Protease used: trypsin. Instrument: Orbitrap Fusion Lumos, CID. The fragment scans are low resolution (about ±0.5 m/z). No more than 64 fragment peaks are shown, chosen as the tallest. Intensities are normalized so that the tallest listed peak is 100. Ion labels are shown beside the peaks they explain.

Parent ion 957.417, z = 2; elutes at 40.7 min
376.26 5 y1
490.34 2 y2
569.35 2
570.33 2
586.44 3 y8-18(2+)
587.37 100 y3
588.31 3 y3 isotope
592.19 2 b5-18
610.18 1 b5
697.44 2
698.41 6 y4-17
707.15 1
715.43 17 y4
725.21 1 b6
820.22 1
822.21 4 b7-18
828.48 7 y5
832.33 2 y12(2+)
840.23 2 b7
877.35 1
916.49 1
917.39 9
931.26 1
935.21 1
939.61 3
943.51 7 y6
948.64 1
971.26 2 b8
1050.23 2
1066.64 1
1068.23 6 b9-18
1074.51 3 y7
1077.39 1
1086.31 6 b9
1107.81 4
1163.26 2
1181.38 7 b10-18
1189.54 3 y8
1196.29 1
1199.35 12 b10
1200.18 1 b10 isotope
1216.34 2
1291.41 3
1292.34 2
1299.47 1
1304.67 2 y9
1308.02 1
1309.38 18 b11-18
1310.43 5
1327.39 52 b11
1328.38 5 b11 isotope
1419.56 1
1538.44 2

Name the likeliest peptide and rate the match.
SYEDDDDMDLQPNK(+229.16) (near certain)

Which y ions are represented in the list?
y1, y2, y3, y4, y5, y6, y7, y8, y9 and y12.

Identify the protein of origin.
Mini-chromosome maintenance complex-binding protein (MCMBP, Q9BTE3), residues 167 to 180.

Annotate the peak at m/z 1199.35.
m/z 1199.35 is due to b10, that is, the first 10 residues (SYEDDDDMDL), charge 1+.

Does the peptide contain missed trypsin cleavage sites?
No missed cleavages.